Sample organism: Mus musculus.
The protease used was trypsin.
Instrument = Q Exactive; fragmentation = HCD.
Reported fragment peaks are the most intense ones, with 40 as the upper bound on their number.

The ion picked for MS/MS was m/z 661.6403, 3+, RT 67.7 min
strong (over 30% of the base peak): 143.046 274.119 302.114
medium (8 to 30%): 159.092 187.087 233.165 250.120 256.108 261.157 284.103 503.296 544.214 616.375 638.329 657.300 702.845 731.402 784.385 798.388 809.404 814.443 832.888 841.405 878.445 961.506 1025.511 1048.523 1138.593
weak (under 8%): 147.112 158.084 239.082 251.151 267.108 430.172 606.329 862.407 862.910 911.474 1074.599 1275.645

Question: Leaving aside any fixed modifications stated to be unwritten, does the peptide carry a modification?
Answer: Yes, modified as follows: oxidation on M9 and a diglycine remnant of ubiquitin on K12.

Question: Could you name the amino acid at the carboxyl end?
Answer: K, lysine.

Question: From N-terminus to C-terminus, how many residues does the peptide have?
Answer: Number of residues: 14.

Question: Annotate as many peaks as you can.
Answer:
* 147.112 = y1
* 261.157 = y2
* 503.296 = y3
* 616.375 = y4
* 731.402 = y5
* 878.445 = y6
* 1025.511 = y7
* 1138.593 = y8
* 1275.645 = y9
* 638.329 = y9²⁺
* 702.845 = y10²⁺
* 784.385 = y11²⁺
* 841.405 = y12²⁺
* 302.114 = b2
* 814.443 = y6-CH4SO
* 961.506 = y7-CH4SO
* 1074.599 = y8-CH4SO
* 606.329 = y9-CH4SO²⁺
* 809.404 = y12-CH4SO²⁺
* 832.888 = y12-NH3²⁺
* 284.103 = b2-H2O
* 274.119 = a2
* 251.151 = internal-HL
* 267.108 = internal-EH
* 430.172 = internal-YEH
* 544.214 = internal-NYEH
* 159.092 = immonium W

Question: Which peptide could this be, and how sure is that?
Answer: DWNYEHLFM[+15.9949]DIK[+114.0429]NK (0.99)

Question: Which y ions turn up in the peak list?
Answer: y1, y2, y3, y4, y5, y6, y7, y8, y9, y10, y11 and y12.